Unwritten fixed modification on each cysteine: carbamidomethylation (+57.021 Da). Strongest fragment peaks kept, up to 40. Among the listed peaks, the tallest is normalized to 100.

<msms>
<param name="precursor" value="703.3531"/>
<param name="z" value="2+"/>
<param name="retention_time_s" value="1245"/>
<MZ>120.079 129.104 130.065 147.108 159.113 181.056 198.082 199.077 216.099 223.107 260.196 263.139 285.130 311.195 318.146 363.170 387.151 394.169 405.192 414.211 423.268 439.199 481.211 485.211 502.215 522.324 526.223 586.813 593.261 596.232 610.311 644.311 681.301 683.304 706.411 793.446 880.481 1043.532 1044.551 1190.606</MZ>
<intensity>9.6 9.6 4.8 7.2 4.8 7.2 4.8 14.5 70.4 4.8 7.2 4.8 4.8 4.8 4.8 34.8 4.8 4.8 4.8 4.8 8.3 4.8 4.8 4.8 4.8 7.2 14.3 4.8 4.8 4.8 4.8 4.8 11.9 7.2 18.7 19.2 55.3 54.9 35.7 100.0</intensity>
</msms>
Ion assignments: 260.196 y2 +IK, 423.268 y3 +Y, 522.324 y4 +V, 706.411 y6 +PS, 793.446 y7 +S, 880.481 y8 +S, 1043.532 y9 +Y, 1190.606 y10 +F, 216.099 b2 +SQ, 363.170 b3 +F, 526.223 b4 +Y, 586.813 y10-H2O 2+, 596.232 b5-NH3, 263.139 int(VY), 439.199 int(QFY), 120.079 immonium F
Leading candidate: SQFYSSPSVYIK - 0.99
Modified residues: none
Molecular formula: C66H96N14O20
Precursor error: -0.6 ppm
Share of listed intensity explained: 71%
Backbone bonds with an ion: 8 of 11
Observed mass: 1404.692 Da
Order not fixed by the main ion series: S1-Q2, P7-S8, I11-K12

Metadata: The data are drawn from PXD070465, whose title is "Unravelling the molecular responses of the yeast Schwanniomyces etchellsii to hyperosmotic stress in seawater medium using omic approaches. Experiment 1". Sample details: organism: Schwanniomyces etchellsii; strain: CECT 11406; material: yeast cells. Proteolysis: trypsin. MS instrument: TripleTOF 6600+.